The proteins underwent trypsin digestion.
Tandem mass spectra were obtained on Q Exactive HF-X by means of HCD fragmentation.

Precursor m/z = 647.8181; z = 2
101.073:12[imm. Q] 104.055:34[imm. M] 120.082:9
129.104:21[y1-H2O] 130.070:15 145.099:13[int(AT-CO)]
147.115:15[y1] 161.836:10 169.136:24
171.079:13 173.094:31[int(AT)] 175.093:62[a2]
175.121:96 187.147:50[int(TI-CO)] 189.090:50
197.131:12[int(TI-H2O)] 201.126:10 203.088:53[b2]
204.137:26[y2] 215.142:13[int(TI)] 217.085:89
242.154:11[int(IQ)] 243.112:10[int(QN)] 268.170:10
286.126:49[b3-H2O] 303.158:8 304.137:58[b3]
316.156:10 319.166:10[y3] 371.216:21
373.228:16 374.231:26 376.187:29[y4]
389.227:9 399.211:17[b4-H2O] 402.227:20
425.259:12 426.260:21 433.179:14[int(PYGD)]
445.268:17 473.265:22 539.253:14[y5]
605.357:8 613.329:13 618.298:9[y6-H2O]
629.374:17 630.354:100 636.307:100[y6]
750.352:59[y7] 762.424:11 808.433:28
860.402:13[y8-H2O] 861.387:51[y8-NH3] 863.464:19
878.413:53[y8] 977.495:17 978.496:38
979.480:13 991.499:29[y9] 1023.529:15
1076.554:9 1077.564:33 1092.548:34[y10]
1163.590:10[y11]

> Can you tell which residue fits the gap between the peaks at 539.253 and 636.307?
Taking the difference yields 97.054, in agreement with proline (P), residue mass 97.053.

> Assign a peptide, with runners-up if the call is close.
MATIQNPYGDGK
Reliability: 99%

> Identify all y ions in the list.
y1, y2, y3, y4, y5, y6, y7, y8, y9, y10 and y11.

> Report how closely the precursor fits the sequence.
Theoretical m/z 647.8084; mass error +14.9 ppm.

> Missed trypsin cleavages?
Missed cleavages: none.

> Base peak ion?
The peak at m/z 636.307 is the ion y6, which here means the last 6 residues (PYGDGK), charge 1+.